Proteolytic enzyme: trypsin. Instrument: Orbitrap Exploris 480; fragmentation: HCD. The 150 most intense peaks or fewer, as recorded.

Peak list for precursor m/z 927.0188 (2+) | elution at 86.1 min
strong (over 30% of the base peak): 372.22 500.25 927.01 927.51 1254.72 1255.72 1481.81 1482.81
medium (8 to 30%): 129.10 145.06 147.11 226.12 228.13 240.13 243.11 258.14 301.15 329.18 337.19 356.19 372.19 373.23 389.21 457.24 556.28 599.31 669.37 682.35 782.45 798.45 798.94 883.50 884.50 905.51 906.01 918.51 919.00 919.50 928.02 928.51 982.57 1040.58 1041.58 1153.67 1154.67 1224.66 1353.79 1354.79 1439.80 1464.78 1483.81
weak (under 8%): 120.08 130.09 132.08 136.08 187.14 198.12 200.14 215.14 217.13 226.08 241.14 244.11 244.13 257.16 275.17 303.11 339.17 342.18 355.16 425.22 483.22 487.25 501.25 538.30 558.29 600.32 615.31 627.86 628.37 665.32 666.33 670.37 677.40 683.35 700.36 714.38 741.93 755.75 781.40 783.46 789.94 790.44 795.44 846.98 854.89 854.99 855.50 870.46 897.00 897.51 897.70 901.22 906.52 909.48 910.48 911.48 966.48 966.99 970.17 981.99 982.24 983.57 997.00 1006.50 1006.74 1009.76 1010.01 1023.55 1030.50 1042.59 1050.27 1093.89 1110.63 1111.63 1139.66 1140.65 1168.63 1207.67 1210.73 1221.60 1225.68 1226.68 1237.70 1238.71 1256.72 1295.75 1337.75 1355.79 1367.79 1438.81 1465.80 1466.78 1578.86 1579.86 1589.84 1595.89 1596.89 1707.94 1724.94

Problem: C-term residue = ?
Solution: Lysine (K).

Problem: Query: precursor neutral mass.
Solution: That works out to 1852.023 Da: (m/z − 1.00728) × 2.

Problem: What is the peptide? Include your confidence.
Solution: [Carbamyl]-TINQVTLLGRVGADPQK
ID confidence: 0.90

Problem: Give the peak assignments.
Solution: 129.10 y1-H2O, 130.09 y1-NH3, 145.06 b1, 147.11 y1, 187.14 internal TL-CO, 198.12 internal PQ-CO, 200.14 internal IN-CO, 215.14 internal TL, 226.12 internal PQ, 228.13 internal IN, 240.13 b2-H2O, 241.14 b2-H2O M+1, 243.11 internal NQ, 244.11 internal NQ M+1, 257.16 y2-H2O, 258.14 b2, 275.17 y2, 329.18 internal QVT, 342.18 internal NQV, 355.16 b3-NH3, 356.19 internal INQ, 372.19 b3, 372.22 y3, 373.23 y3 M+1, 483.22 b4-NH3, 487.25 y4, 500.25 b4, 501.25 b4 M+1, 558.29 y5, 599.31 b5, 600.32 b5 M+1, 615.31 y6, 627.86 y12++, 628.37 y12++ M+1, 677.40 y13++, 682.35 b6-H2O, 683.35 b6-H2O M+1, 700.36 b6, 714.38 y7, 789.94 b15++, 795.44 b7-H2O, 798.45 y15++, 854.99 y16++, 855.50 y16++ M+1, 909.48 y9-H2O, 910.48 y9-NH3, 911.48 y9-NH3 M+1, 918.51 parent-NH3++, 919.00 parent-NH3++ M+1, 919.50 parent-NH3++ M+2, 927.01 parent++, 927.51 parent++ M+1, 928.02 parent++ M+2, 1023.55 y10-NH3, 1040.58 y10, 1041.58 y10 M+1, 1042.59 y10 M+2, 1139.66 b10, 1153.67 y11, 1154.67 y11 M+1, 1237.70 y12-NH3, 1238.71 y12-NH3 M+1, 1254.72 y12, 1255.72 y12 M+1, 1256.72 y12 M+2, 1295.75 b12, 1353.79 y13, 1354.79 y13 M+1, 1355.79 y13 M+2, 1464.78 b14-NH3, 1481.81 b14, 1482.81 b14 M+1, 1483.81 b14 M+2, 1578.86 b15, 1579.86 b15 M+1, 1595.89 y15, 1596.89 y15 M+1

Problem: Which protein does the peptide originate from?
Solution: Single-stranded DNA-binding protein, mitochondrial (LOC113508427, A0A7E5X262), residues 35 to 51.

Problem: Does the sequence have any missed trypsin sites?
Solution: Missed sites: 1, after R10.